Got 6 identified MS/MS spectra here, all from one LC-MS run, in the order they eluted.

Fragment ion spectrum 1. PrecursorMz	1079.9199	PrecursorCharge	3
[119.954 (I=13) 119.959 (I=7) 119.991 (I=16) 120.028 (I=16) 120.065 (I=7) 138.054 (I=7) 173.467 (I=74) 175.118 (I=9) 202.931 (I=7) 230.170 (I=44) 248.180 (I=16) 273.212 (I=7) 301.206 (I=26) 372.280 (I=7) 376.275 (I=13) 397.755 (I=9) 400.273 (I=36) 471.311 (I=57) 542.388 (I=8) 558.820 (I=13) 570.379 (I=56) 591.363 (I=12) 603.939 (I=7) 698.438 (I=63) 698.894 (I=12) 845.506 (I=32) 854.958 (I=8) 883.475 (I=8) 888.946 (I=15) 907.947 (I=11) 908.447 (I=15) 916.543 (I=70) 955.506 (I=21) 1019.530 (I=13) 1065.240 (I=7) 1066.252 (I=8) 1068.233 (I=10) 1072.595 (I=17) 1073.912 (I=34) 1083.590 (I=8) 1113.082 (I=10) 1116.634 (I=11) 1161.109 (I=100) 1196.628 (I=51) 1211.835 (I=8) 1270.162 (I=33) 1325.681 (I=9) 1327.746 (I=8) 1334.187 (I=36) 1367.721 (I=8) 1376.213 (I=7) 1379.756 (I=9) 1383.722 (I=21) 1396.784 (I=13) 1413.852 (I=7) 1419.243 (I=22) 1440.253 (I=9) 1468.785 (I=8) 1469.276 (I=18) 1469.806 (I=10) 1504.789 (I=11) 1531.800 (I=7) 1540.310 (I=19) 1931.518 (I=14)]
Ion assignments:
376.275  y1 +K(+229.16)
591.363  y3 +SQ
1072.595  y7
1396.784  y10 +PAR
698.894  y10^2
854.958  y13^2 +PSQ
883.475  y14^2 +G
955.506  y16^2 +GS
1019.530  y17^2 +Q
1161.109  y20^2 +PSV
1196.628  y21^2 +A
1270.162  y22^2 +F
1334.187  y23^2 +Q
1383.722  y24^2 +V
1419.243  y25^2 +A
1468.785  y26^2 +V
301.206  b1 +(+229.16)-A
400.273  b2 +V
471.311  b3 +A
570.379  b4 +V
698.438  b5 +Q
845.506  b6 +F
916.543  b7 +A
1327.746  b11
1379.756  y10-NH3
1325.681  y23-NH3^2
1083.590  b9-NH3
273.212  a1
372.280  a2
542.388  a4
1073.912  parent-NH3^3
230.170  tag ion
1469.276  y26^2+i
First choice: (+229.16)-AVAVQFAPSVQGSGPSQPARPQQQSQK(+229.16) as its M+1 isotope - secure

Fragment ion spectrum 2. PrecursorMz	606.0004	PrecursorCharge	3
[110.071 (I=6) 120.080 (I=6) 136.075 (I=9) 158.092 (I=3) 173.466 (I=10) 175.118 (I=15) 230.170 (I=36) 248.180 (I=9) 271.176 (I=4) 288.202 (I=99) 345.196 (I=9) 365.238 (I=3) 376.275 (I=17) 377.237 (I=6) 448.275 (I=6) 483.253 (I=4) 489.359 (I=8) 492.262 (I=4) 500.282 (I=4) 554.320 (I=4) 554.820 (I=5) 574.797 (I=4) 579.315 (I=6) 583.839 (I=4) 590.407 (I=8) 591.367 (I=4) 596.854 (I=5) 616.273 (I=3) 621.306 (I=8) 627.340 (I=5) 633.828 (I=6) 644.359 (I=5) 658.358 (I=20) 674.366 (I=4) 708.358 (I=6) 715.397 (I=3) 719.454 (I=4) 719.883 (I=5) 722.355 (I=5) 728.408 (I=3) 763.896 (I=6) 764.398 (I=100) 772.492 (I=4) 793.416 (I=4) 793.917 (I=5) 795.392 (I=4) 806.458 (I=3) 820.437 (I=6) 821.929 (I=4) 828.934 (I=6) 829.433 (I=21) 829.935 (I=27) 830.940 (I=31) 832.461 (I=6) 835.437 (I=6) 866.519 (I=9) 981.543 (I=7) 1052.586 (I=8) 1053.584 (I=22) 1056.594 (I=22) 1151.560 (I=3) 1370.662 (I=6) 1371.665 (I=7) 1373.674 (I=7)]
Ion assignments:
175.118  y1 +R
288.202  y2 +L
500.282  y4 +PD
554.320  y7^2 +SYK(+229.16)
719.883  y10^2 +AME
377.237  b1 +(+229.16)-F
448.275  b2 +A
579.315  b3 +M
708.358  b4 +E
795.392  b5 +S
658.358  b7^2 +YK(+229.16)
764.398  b9^2 +PD
158.092  y1-NH3
271.176  y2-NH3
483.253  y4-NH3
120.080  imm F
136.075  imm Y
230.170  tag ion
554.820  y7^2+i
First choice: (+229.16)-FAMESYK(+229.16)PDLR as its M+1 isotope - secure

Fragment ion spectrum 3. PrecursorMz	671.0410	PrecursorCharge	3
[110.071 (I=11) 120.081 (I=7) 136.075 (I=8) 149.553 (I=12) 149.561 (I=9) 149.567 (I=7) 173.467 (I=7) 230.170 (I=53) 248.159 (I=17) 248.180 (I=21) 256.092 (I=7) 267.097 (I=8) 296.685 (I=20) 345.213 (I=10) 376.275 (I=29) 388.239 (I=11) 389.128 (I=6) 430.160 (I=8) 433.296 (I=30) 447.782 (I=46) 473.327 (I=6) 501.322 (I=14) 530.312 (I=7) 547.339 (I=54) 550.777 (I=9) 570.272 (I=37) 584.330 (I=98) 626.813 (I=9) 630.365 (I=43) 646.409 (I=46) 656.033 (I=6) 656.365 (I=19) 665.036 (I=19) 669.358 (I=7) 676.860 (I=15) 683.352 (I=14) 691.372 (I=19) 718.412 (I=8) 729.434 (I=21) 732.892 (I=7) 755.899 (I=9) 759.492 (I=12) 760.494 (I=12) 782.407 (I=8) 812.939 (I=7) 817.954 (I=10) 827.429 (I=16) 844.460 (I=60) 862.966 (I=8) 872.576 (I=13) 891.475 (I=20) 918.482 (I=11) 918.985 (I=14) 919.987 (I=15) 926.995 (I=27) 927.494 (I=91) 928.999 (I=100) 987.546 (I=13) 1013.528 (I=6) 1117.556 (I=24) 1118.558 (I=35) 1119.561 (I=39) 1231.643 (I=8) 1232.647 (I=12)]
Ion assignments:
376.275  y1 +K(+229.16)
433.296  y2 +G
547.339  y3 +N
646.409  y4 +V
759.492  y5 +I
872.576  y6 +L
584.330  y9^2 +GTD(+21.98)
691.372  y11^2 +VD
755.899  y12^2 +E
862.966  y14^2 +TI
388.239  b2 +(+229.16)-GT
501.322  b3 +I
630.365  b4 +E
729.434  b5 +V
844.460  b6 +D
530.312  y3-NH3
473.327  a3
665.036  parent-H2O^3
230.170  tag ion
First choice: (+229.16)-GTIEVDGTDLIVNGK(+229.16) + a sodium ion in place of a proton (+21.982 Da) (site open) - probable

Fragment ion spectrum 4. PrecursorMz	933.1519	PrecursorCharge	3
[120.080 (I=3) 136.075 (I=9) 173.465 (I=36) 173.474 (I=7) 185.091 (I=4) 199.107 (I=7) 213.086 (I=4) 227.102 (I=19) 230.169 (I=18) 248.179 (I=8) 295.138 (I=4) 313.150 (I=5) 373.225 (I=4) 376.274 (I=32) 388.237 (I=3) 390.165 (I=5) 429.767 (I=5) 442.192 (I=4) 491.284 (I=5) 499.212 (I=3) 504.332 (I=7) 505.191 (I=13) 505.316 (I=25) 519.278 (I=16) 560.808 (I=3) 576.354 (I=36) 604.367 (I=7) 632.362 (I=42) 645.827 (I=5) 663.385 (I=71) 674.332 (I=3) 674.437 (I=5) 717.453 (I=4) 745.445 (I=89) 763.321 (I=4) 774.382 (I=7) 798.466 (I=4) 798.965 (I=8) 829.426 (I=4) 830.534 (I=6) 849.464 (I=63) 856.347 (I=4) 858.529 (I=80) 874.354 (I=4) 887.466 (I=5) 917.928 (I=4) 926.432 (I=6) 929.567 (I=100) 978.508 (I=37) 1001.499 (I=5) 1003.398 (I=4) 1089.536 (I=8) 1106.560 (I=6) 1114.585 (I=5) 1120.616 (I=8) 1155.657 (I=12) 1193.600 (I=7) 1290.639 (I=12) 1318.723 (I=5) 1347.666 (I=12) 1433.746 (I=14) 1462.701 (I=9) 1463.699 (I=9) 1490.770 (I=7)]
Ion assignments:
376.274  y1 +K(+229.16)
505.316  y2 +E
576.354  y3 +A
663.385  y4 +S
849.464  y5 +W
978.508  y6 +E
1106.560  y7 +Q
1193.600  y8 +S
388.237  b2 +(+229.16)-TG
519.278  b3 +M
632.362  b4 +I
745.445  b5 +L
858.529  b6 +I
929.567  b7 +A
1155.657  b9 +PE
1318.723  b10 +Y
1433.746  b11 +D
1490.770  b12 +G
1089.536  y7-NH3
491.284  a3
604.367  a4
717.453  a5
830.534  a6
199.107  internal-PE-CO
227.102  internal-PE
390.165  internal-PEY
505.191  internal-PEYD
136.075  imm Y
230.169  tag ion
First choice: (+229.16)-TGMILIAPEYDGP(+15.99)SQEWSAEK(+229.16) as its M+1 isotope - probable

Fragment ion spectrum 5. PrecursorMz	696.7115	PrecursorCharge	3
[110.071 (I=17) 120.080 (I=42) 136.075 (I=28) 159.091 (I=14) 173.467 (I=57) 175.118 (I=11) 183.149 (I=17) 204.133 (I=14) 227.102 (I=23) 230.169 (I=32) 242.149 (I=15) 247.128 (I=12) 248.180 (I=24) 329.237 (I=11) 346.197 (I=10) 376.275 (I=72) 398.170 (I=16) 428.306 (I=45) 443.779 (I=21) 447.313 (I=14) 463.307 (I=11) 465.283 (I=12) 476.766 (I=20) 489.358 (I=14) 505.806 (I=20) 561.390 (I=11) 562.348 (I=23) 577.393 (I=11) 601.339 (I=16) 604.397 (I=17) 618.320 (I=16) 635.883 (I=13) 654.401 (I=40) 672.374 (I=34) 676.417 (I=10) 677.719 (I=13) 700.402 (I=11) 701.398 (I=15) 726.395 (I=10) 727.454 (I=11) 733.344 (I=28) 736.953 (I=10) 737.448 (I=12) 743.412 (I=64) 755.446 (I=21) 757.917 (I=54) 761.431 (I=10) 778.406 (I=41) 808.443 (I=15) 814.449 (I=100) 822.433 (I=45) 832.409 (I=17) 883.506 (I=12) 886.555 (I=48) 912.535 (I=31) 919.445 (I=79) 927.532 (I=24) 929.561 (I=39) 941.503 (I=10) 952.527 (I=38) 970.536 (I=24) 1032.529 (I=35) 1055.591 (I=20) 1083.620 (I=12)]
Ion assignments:
175.118  y1 +R
618.320  y5
733.344  y6 +D
832.409  y7 +V
919.445  y8 +S
1032.529  y9 +I
601.339  b3 +(+229.16)-EEI
672.374  b4 +A
743.412  b5 +A
814.449  b6 +A
927.532  b7 +L
1055.591  b8 +Q
230.169  tag ion
First choice: (+229.16)-EEIAAALQISVDELNSR as its M+1 isotope - secure

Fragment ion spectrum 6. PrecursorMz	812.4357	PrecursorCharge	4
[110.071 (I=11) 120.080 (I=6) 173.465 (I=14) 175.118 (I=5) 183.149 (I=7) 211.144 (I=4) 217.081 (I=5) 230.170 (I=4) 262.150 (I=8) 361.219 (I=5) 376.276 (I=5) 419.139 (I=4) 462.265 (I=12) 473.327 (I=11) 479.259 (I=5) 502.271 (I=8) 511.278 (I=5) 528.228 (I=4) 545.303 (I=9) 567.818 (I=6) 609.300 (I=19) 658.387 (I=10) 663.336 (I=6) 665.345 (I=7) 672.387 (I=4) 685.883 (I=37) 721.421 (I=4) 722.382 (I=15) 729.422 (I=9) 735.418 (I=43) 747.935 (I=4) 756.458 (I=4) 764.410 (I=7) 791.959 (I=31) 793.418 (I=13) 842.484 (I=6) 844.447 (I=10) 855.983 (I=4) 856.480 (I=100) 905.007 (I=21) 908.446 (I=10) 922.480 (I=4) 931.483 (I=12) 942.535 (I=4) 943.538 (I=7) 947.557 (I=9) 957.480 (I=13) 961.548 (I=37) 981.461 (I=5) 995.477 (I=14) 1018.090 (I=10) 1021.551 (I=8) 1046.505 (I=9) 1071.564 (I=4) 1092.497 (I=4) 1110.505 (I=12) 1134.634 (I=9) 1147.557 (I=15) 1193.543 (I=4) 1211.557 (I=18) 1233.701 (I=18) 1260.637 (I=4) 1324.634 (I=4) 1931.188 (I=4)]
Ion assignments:
175.118  y1 +R
262.150  y2 +S
361.219  y3 +V
462.265  y4 +T
609.300  y5 +M(+15.99)
722.382  y6 +I
793.418  y7 +A
908.446  y8 +D
995.477  y9 +S
1110.505  y10 +D
1211.557  y11 +T
1324.634  y12 +I
665.345  b4
764.410  b5 +V
922.480  b7 +AS
1021.551  b8 +V
1134.634  b9 +L
1233.701  b10 +V
685.883  b11^2 +H
735.418  b12^2 +V
791.959  b13^2 +L
856.480  b14^2 +E
905.007  b15^2 +P
961.548  b16^2 +I
1018.090  b17^2 +I
545.303  y5-CH4SO
658.387  y6-CH4SO
729.422  y7-CH4SO
844.447  y8-CH4SO
931.483  y9-CH4SO
1046.505  y10-CH4SO
1092.497  y10-H2O
1147.557  y11-CH4SO
1193.543  y11-H2O
1260.637  y12-CH4SO
183.149  internal-PI-CO
211.144  internal-PI
217.081  internal-TD
419.139  internal-TDSD
479.259  internal-HVLE
110.071  imm H
230.170  tag ion
First choice: (+229.16)-TNYGVASVLVHVLEPIITDSDAIM(+15.99)TVSR as its M+1 isotope - secure

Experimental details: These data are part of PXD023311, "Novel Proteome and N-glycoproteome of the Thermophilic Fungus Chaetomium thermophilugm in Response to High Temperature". Biological source: Thermochaetoides thermophila. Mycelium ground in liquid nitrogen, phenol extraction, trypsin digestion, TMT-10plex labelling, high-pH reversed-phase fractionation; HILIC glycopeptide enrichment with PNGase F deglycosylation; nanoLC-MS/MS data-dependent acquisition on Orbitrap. Recorded for this sample: strain: CGMCC 3.17990; material: mycelium; medium: CCM medium; time: 3 days growth; temperature: 30, 50 and 55 °C mixed in one TMT set; fraction: 14. Protease used: trypsin. The instrument in this experiment was Q Exactive Plus; ions were fragmented by HCD.